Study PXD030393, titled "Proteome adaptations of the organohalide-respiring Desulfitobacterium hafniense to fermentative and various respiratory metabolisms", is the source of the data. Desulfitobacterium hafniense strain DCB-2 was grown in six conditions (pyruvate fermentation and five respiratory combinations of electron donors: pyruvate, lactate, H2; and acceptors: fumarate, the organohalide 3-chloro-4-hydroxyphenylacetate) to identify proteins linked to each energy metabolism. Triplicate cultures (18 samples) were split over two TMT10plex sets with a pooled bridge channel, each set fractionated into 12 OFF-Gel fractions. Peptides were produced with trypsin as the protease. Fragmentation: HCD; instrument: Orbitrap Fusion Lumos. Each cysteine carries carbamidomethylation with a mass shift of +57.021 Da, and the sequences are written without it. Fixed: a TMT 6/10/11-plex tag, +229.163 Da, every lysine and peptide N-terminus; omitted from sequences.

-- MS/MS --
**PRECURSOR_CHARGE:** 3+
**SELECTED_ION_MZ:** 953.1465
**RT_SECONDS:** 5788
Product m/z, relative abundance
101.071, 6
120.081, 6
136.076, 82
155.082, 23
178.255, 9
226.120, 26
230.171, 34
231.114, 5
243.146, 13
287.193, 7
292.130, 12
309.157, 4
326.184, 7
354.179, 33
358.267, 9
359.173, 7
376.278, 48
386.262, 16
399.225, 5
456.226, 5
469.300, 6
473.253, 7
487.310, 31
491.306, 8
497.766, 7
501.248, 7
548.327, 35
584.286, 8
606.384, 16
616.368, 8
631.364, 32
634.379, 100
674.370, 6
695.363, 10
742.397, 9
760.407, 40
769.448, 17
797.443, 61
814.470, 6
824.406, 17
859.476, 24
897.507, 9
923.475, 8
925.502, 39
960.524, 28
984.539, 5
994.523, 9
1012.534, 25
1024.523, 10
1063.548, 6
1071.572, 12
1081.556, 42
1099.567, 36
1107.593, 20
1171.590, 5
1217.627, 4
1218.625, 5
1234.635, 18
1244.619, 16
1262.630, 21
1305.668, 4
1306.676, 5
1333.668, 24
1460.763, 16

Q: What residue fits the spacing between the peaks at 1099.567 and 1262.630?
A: Gap 163.063: tyrosine (Y), residue mass 163.063.

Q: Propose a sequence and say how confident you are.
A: GVTFYQSSYAPGAQFTVEM[+15.9949]GDK
Reliability: very high

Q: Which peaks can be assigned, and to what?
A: y1 +K (376.278), y2 +D (491.306), y3 +G (548.327), y4 +M[+15.9949] (695.363), y5 +E (824.406), y6 +V (923.475), y7 +T (1024.523), y8 +F (1171.590), b1 +G (287.193), b2 +V (386.262), b3 +T (487.310), b4 +F (634.379), b5 +Y (797.443), b6 +Q (925.502), b7 +S (1012.534), b8 +S (1099.567), b9 +Y (1262.630), b10 +A (1333.668), y4-CH4SO (631.364), y5-CH4SO (760.407), y6-CH4SO (859.476), y7-CH4SO (960.524), y8-CH4SO (1107.593), y12-CH4SO (1460.763), b3-H2O (469.300), b4-H2O (616.368), b7-H2O (994.523), b8-H2O (1081.556), b9-H2O (1244.619), a2 (358.267), a4 (606.384), a5 (769.448), a6 (897.507), a7 (984.539), a8 (1071.572), a9 (1234.635), a10 (1305.668), int. PG (155.082), int. APG (226.120), int. YQ (292.130), int. PGAQ (354.179), int. PGAQF (501.248), Imm-Q (101.071), Imm-F (120.081), Imm-Y (136.076), intact tag (230.171), a10 M+1 (1306.676)